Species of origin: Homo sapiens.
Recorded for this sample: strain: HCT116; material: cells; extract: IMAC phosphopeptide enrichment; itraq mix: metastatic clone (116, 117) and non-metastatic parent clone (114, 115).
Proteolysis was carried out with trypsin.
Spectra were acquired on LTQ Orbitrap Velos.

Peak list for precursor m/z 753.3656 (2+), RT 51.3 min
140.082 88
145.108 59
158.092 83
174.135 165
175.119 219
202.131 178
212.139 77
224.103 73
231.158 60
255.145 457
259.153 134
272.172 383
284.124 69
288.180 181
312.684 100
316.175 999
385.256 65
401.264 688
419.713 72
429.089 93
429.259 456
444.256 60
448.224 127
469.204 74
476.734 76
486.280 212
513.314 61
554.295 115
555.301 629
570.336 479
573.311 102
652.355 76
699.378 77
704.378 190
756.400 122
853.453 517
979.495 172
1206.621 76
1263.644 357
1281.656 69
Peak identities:
175.119  y1 +R
272.172  y2 +P
385.256  y3 +L
513.314  y5 +GA
570.336  y6 +G
699.378  y7 +E
756.400  y8 +G
853.453  y9 +P
202.131  b1 +[iTRAQ4plex]-G
259.153  b2 +G
316.175  b3 +G
429.259  b4 +L
486.280  b5 +G
158.092  y1-NH3
255.145  y2-NH3
979.495  y11-H3PO4
1206.621  y14-H3PO4
555.301  b6-H3PO4
652.355  b7-H3PO4
174.135  a1
231.158  a2
288.180  a3
401.264  a4
704.378  precursor-H3PO4(2+)
284.124  int PGE
469.204  int PGEGGA
145.108  cleaved tag
Best hit: [iTRAQ4plex]-GGGLGS[Phospho]PGEGGALPR (0.99)
Modifications: an iTRAQ 4-plex tag on the N-terminus and phosphorylation on S6
Elemental formula: C57[13C]3H101N19[15N]O23P
Monoisotopic mass: 1504.7157 Da
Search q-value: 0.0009
Observed mass: 1504.717 Da
Order taken from the database: G11-A12